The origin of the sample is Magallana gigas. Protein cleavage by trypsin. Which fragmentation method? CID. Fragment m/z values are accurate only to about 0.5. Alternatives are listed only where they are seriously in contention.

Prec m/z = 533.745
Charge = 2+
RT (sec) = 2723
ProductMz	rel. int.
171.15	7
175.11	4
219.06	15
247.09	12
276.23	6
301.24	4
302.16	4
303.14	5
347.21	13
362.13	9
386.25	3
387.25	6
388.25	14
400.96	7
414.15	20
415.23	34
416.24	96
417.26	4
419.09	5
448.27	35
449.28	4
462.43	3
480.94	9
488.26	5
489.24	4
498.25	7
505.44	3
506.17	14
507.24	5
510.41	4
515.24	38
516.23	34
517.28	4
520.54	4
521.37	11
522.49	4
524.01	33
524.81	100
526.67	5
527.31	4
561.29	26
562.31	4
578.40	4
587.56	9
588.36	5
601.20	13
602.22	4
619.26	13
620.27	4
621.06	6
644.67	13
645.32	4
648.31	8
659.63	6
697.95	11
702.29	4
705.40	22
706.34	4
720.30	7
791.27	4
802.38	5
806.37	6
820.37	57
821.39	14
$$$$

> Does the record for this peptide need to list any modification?
No, there is none to report.

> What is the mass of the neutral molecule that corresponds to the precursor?
That works out to 1065.475 Da: (m/z − 1.00728) × 2.

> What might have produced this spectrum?
DMDGSITATR - almost certain

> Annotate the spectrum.
175.11 is y1, 219.06 is a2, 247.09 is b2, 276.23 is y2, 347.21 is y3, 362.13 is b3, 419.09 is b4, 448.27 is y4, 449.28 is y4 13C, 506.17 is b5, 507.24 is b5 13C, 524.81 is parent-H2O++, 561.29 is y5, 562.31 is y5 13C, 601.20 is b6-H2O, 602.22 is b6-H2O 13C, 619.26 is b6, 620.27 is b6 13C, 648.31 is y6, 702.29 is b7-H2O, 705.40 is y7, 706.34 is y7 13C, 720.30 is b7, 791.27 is b8, 802.38 is y8-H2O, 820.37 is y8, 821.39 is y8 13C

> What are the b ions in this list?
b2, b3, b4, b5, b6, b7 and b8.